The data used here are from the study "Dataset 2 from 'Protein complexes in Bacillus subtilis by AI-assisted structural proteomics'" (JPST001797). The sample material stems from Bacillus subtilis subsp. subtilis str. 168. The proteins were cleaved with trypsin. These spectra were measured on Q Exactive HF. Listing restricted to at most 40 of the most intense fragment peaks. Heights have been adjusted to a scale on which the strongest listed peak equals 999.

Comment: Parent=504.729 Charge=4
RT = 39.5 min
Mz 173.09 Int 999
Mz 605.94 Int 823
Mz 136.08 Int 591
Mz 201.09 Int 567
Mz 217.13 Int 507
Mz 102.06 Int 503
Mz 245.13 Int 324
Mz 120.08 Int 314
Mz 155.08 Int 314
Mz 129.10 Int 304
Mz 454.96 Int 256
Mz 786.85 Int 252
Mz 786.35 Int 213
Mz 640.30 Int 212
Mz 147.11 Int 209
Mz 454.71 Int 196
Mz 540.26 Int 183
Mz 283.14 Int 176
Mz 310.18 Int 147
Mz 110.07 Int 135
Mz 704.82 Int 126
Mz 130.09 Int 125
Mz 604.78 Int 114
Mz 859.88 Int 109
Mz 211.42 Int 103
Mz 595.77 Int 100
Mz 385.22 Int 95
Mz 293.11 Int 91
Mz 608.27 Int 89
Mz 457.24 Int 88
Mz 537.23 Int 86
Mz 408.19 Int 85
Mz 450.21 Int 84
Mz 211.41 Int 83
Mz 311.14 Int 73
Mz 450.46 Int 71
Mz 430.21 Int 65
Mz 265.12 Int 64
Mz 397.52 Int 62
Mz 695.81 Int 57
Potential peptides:
1. AEPFYEAEGYHQHFYK (prob. 99%)
Chemical formula: C96H122N22O27
Theoretical neutral mass: 2014.8850 Da
Explained intensity: 91%
Bond coverage: 11 of 15
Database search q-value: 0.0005
Protein: Peptide methionine sulfoxide reductase MsrA (msrA, P54154)
Species: Bacillus subtilis
Measured neutral mass: 2014.887 Da
Residues the ladder does not order: A1-E2, G9-Y10, H11-H13
Explained peaks:
| m/z | ion |
|---|---|
| 173.09 | a_2 |
| 605.94 | y_14 3+ |
| 136.08 | Y immonium |
| 201.09 | b_2 |
| 217.13 | internal-PF-CO |
| 102.06 | E immonium |
| 245.13 | internal-PF |
| 120.08 | F immonium |
| 129.10 | y_1-H2O |
| 454.96 | y_14 4+ isotope |
| 786.85 | y_12 2+ isotope |
| 786.35 | y_12 2+ |
| 640.30 | y_10 2+ |
| 147.11 | y_1 |
| 454.71 | y_14 4+ |
| 540.26 | y_8 2+ |
| 283.14 | internal-FY-CO |
| 310.18 | y_2 |
| 110.07 | H immonium |
| 704.82 | y_11 2+ |
| 130.09 | y_1-NH3 |
| 604.78 | y_9 2+ |
| 859.88 | y_13 2+ |
| 595.77 | y_9-H2O 2+ |
| 293.11 | internal-YE |
| 608.27 | b_5 |
| 457.24 | y_3 |
| 537.23 | internal-EPFY |
| 408.19 | internal-PFY |
| 311.14 | internal-FY |
| 430.21 | y_6 2+ |
| 265.12 | internal-YE-CO |
| 695.81 | y_11-H2O 2+ |